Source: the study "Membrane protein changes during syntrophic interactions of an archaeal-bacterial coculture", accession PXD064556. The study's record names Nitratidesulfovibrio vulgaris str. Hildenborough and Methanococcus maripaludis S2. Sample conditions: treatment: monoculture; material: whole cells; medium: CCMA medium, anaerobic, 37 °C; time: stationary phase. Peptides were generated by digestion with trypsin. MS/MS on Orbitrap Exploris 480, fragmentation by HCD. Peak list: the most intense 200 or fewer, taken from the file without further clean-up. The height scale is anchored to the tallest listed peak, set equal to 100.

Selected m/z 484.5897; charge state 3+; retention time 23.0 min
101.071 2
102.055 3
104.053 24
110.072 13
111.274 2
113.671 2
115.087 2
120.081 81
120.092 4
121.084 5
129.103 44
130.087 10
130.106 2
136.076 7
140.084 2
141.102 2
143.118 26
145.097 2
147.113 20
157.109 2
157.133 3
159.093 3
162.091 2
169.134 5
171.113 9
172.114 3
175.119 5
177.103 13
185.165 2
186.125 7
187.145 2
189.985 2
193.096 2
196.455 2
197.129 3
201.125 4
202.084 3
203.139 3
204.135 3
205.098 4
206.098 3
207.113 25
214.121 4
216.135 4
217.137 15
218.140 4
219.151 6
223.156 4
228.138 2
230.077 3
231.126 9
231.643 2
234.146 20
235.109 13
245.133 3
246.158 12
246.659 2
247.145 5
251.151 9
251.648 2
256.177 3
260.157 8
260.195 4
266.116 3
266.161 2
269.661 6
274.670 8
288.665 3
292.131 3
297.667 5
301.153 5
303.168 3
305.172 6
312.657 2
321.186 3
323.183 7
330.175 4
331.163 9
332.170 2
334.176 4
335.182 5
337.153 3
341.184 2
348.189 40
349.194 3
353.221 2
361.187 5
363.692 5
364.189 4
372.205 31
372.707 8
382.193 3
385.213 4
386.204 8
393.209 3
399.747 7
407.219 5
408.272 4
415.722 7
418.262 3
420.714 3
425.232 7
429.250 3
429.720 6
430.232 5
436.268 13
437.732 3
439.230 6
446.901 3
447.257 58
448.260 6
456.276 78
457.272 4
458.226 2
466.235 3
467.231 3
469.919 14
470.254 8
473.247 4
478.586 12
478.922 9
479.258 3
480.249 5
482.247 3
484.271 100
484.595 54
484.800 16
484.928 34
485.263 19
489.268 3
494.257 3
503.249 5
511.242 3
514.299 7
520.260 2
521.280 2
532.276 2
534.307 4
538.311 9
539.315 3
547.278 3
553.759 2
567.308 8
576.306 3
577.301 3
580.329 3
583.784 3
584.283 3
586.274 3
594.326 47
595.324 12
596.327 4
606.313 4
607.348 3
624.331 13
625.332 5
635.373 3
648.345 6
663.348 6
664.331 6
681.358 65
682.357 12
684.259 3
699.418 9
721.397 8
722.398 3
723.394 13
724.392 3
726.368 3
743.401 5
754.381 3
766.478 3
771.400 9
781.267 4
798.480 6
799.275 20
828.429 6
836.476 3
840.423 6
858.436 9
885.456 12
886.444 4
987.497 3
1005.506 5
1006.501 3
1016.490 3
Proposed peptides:
#1 GKHLMGFSFVNSK - firm
Mods: none | Molecular formula: C66H102N18O17S | Calculated mass: 1450.7391 Da | Mass error: +5.6 ppm | Share of listed intensity explained: 51% | Protein: Phytoene dehydrogenase-like protein (MMP0146, Q6M0X2) | Observed mass: 1450.747 Da | Stretches of unproven order: G1-K2
Ion assignments:
104.053 → imm. M
110.072 → imm. H
120.081 → imm. F
121.084 → imm. F M+1
129.103 → y1-H2O
130.087 → y1-NH3
130.106 → y1-H2O M+1
147.113 → y1
177.103 → internal GF-CO
186.125 → b2
202.084 → internal NS
205.098 → internal GF
207.113 → internal FS-CO
214.121 → internal VN
216.135 → y2-H2O
217.137 → internal LM-CO
218.140 → internal LM-CO M+1
219.151 → internal FV-CO
223.156 → internal HL-CO
234.146 → y2
235.109 → internal FS
245.133 → internal LM
247.145 → internal FV
251.151 → internal HL
266.161 → internal KH
288.665 → y5-H2O²⁺
292.131 → internal GFS
297.667 → y5²⁺
301.153 → internal VNS
305.172 → b3-H2O
323.183 → b3
330.175 → y3-H2O
331.163 → y3-NH3
334.176 → internal SFV
341.184 → y6²⁺
348.189 → y3
349.194 → y3 M+1
361.187 → internal FVN
382.193 → internal HLM
386.204 → b7²⁺
408.272 → a4
418.262 → b4-H2O
420.714 → b8-H2O²⁺
429.250 → y4-H2O
429.720 → b8²⁺
430.232 → y4-NH3
436.268 → b4
447.257 → y4
448.260 → y4 M+1
478.586 → precursor-H2O³⁺
478.922 → precursor-H2O³⁺ M+1
479.258 → precursor-H2O³⁺ M+2
503.249 → b9²⁺
539.315 → a5
567.308 → b5
577.301 → y5-NH3
594.326 → y5
595.324 → y5 M+1
596.327 → y5 M+2
606.313 → b6-H2O
624.331 → b6
625.332 → b6 M+1
663.348 → y6-H2O
664.331 → y6-NH3
681.358 → y6
682.357 → y6 M+1
743.401 → a7
754.381 → b7-NH3
771.400 → b7
828.429 → y7
840.423 → b8-H2O
858.436 → b8
885.456 → y8
987.497 → b9-H2O
1005.506 → b9
1006.501 → b9 M+1
1016.490 → y9